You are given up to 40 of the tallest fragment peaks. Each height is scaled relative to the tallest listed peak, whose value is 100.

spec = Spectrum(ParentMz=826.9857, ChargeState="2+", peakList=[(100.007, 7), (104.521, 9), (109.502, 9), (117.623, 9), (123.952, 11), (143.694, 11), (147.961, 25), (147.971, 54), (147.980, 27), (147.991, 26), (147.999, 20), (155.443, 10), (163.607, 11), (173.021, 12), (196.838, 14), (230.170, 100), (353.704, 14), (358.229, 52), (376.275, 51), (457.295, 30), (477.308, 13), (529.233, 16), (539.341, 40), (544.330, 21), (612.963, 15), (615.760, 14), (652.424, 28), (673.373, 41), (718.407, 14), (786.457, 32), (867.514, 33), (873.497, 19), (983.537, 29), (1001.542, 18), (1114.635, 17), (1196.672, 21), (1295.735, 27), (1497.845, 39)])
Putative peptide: (+229.16)-QVSELSQLYK(+229.16)
Posterior probability: 99%
Not ruled out: none close
Formula: C69[13C]8H127N15[15N]2O22 | Precursor mass error: +1.1 ppm | Share of listed intensity explained: 59% | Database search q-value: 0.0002 | Protein: Retinoic acid induced 14 (RAI14, A0A8C0LXK3) | Position in protein: 687-696 | Measured neutral mass: 1651.957 Da
Peak annotations: cleaved tag (230.170) | b1+ (358.229) | y1+ (376.275) | b2+ (457.295) | y2+ (539.341) | b3+ (544.330) | y3+ (652.424) | b4+ (673.373) | b5+ (786.457) | y5+ (867.514) | b6+ (873.497) | b7-H2O+ (983.537) | b7+ (1001.542) | b8+ (1114.635) | y8+ (1196.672) | y9+ (1295.735)

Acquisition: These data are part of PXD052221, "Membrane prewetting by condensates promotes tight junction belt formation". The sample derives from Canis lupus familiaris. Sample details: strain: MDCK-II. The enzyme used for digestion was trypsin. Acquisition was done on Orbitrap Fusion Lumos.